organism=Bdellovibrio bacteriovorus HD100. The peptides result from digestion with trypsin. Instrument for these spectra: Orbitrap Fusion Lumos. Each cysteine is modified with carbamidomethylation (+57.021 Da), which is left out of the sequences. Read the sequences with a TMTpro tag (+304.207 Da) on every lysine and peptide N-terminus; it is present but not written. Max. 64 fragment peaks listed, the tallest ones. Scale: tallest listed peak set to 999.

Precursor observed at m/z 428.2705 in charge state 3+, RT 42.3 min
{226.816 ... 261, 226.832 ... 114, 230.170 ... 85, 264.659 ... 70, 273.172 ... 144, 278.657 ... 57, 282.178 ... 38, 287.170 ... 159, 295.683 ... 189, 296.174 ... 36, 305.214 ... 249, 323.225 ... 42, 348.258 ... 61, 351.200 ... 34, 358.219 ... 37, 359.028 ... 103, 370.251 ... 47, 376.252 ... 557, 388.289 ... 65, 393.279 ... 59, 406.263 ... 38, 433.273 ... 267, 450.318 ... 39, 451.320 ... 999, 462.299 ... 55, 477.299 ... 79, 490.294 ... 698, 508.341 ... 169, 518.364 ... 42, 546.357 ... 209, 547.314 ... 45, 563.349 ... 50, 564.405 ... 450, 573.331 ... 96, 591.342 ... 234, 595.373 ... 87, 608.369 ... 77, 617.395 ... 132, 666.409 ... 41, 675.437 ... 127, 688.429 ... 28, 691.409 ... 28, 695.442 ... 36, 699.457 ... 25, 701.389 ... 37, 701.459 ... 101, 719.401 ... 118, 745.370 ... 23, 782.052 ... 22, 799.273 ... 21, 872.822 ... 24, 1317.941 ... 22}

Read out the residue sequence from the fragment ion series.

From precursor m/z 428.2705 and charge 3+, the neutral mass comes to 1281.790 Da.

y fragments, read from the C-terminus, starting with one water and one proton (19.018):
y1 451.320: +432.302 = K(+304.21)
y2 508.341: +57.021 = G
y3 595.373: +87.032 = S
y4 666.409: +71.036 = A
Remaining mass between the last y ion and MH+: 616.39 = a gap, left open

b-ion series, N-terminus onward, starting at 1.007 (a proton):
b1 433.273: +432.266 = Q with the terminal +304.21
b2 546.357: +113.084 = L/I
b3 617.395: +71.038 = A
b4 688.429: +71.034 = A
Delta mass, final b ion to full peptide (MH+ minus water): 576.36 = a gap, left open

The peptide QLAASGK is the match, with a theoretical mass of 1281.790 Da. The steps do not tell L from I, so the letters chosen there are not shown by the ladders.

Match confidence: very high
Identified fragments: tag ion 305.214, b1 433.273, y1 451.320, y2 508.341, a2 518.364, b2 546.357, y3 595.373, b3 617.395, y4 666.409, b4 688.429